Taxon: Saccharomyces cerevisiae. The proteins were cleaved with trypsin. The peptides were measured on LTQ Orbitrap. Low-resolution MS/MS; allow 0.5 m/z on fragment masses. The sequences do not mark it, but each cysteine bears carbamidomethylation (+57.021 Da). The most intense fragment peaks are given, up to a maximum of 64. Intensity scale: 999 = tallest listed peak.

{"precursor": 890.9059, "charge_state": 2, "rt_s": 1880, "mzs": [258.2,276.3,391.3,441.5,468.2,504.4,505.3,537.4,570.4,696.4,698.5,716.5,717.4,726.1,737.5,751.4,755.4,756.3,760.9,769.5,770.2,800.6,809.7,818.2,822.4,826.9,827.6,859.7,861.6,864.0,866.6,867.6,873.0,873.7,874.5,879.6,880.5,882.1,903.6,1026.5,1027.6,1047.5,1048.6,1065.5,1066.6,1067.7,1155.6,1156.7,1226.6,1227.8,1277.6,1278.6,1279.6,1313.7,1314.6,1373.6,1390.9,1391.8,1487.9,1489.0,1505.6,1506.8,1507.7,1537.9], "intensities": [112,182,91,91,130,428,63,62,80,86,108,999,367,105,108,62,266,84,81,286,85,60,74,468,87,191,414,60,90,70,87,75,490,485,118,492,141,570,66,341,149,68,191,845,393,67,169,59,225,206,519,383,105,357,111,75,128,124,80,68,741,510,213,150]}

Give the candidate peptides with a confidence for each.
* KDSHSAEFYPDIDEK, 99%

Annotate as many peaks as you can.
- 716.5: y6
- 1065.5: b9
- 1505.6: b13
- 882.1: precursor-H2O^2
- 1277.6: b11
- 1506.8: b13 iso1
- 879.6: y7
- 818.2: b14^2 or y14-H2O^2
- 504.4: y4
- 1066.6: b9 iso1
- 1278.6: b11 iso1
- 717.4: y6 iso1
- 1313.7: y11
- 1026.5: y8
- 769.5: y13^2
- 755.4: b7
- 1226.6: y10
- 1227.8: y10 iso1
- 1048.6: b9-NH3
- 826.9: y14^2
- 276.3: y2
- 1155.6: y9
- 1537.9: y13
- 1027.6: y8 iso1
- 880.5: y7 iso1
- 468.2: b4
- 258.2: y2-H2O
- 1314.6: y11 iso1
- 737.5: b7-H2O
- 698.5: y6-H2O
- 726.1: y12^2
- 391.3: y3
- 756.3: b7 iso1
- 1373.6: b12-NH3
- 1047.5: b9-H2O
- 505.3: y4 iso1
- 537.4: b5-H2O
- 1156.7: y9 iso1

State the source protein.
CTP synthase 1 (URA7, P28274), residues 422 to 436.

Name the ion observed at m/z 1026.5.
Assignment for m/z 1026.5: y8, i.e. the last 8 residues (FYPDIDEK), charge 1+.